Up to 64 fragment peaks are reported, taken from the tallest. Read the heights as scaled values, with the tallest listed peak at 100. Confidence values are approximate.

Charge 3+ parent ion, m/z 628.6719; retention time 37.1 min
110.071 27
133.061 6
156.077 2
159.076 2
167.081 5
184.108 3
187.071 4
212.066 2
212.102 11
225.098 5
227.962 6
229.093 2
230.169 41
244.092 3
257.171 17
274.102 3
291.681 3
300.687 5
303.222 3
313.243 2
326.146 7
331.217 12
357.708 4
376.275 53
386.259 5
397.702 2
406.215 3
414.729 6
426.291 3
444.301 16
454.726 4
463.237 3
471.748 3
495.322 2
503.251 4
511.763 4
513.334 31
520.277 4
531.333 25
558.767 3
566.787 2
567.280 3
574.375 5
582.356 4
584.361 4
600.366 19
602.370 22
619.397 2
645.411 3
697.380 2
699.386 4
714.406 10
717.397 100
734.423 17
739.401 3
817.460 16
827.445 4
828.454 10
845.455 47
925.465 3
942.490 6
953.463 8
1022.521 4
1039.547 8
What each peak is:
- b(5), 717.40
- y(1), 376.28
- b(6), 845.46
- cleaved tag, 230.17
- y(2), 513.33
- imm. H, 110.07
- b(3), 531.33
- b(4), 602.37
- y(3), 600.37
- y(2)^2, 257.17
- b(2), 444.30
- a(6), 817.46
- b(1), 331.22
- int. PN, 212.10
- y(4), 714.41
- y(5), 828.45
- y(7), 1039.55
- int. PNN, 326.15
- y(6), 942.49
- y(5)^2, 414.73
- y(3)^2, 300.69
- a(4), 574.38
- int. SH, 225.10
- y(7)-NH3^2, 511.76
- y(7)-NH3, 1022.52
- int. AD, 187.07
- b(4)-H2O, 584.36
- y(3)-H2O, 582.36
- y(7)^2, 520.28
- b(6)-H2O, 827.45
- b(5)-H2O, 699.39
- y(4)^2, 357.71
- y(6)-NH3^2, 463.24
- int. PN-CO, 184.11
- y(5)-NH3^2, 406.22
- int. DQ, 244.09
- y(3)-H2O^2, 291.68
- a(1), 303.22
- int. SAD, 274.10
- y(6)^2, 471.75
- b(2)-H2O, 426.29
- int. SA, 159.08
- int. NN, 229.09
- y(2)-H2O, 495.32
- y(4)-NH3, 697.38
Putative IDs: {"(+229.16)-TLSADQPNNNSHK(+229.16)": "confident"}
Modifications: a TMT 6/10/11-plex tag on the N-terminus and a TMT 6/10/11-plex tag on K13; Elemental formula: C73[13C]8H132N22[15N]2O27; Calculated mass: 1882.9903 Da; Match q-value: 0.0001; Neutral mass: 1882.994 Da

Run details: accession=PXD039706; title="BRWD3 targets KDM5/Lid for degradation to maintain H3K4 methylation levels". The analysed material came from Drosophila melanogaster. Experimental condition: material: embryos; time: 18-24 h after egg laying; extract: anti-HA immunoprecipitation; mixed conditions: BRWD3-HA IP and Oregon-R control IP, 3 replicates each. Peptides were produced with trypsin as the protease. Run on Orbitrap Fusion, fragmented with HCD.